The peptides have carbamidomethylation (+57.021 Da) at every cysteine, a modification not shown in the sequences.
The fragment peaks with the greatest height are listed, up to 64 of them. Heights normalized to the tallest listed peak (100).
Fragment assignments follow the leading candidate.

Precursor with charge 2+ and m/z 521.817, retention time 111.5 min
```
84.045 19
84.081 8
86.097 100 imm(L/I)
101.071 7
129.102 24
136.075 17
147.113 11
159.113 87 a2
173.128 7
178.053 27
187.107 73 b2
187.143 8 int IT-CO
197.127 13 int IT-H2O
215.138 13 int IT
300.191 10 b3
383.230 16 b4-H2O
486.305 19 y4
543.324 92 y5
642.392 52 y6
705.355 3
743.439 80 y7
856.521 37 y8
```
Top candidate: SVITVGPTLR
Confidence: very high, 99%
PTMs: none
Stretches of unproven order: S1-V2, P7-R10

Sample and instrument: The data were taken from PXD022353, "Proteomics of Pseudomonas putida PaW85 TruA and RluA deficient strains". Species: Pseudomonas putida KT2440. Recorded for this sample: strain: PaW85 (KT2440 isogenic); material: whole cells; genotype: truA deletion; medium: M9 glucose + casamino acids; time: mid-log phase. Proteins were proteolysed with trypsin. Spectra from LTQ Orbitrap XL.